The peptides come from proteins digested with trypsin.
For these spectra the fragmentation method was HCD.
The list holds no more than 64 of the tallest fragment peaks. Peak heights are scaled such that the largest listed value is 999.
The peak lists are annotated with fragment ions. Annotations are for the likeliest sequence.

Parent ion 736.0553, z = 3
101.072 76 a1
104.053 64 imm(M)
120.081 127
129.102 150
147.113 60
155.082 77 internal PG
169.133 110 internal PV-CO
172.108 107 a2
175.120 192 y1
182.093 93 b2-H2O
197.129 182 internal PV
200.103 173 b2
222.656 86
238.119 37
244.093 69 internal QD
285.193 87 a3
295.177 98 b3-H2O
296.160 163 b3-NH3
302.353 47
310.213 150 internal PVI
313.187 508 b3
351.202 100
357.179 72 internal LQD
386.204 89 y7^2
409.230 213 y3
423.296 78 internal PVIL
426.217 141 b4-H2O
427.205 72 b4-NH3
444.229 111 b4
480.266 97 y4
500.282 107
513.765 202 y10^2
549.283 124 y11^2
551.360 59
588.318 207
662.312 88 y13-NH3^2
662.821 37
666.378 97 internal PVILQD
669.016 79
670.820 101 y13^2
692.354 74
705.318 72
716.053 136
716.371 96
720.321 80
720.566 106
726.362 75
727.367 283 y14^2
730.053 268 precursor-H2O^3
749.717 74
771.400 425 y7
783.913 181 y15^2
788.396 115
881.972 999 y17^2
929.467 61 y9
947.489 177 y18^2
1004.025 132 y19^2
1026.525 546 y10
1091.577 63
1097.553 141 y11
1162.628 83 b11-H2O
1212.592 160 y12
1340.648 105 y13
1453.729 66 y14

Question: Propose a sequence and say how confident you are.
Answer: QALMPVILQDAPSAPGHAPHR (0.99)

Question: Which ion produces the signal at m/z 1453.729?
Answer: The peak at m/z 1453.729 belongs to y14, i.e. the last 14 residues (LQDAPSAPGHAPHR), charge 1+.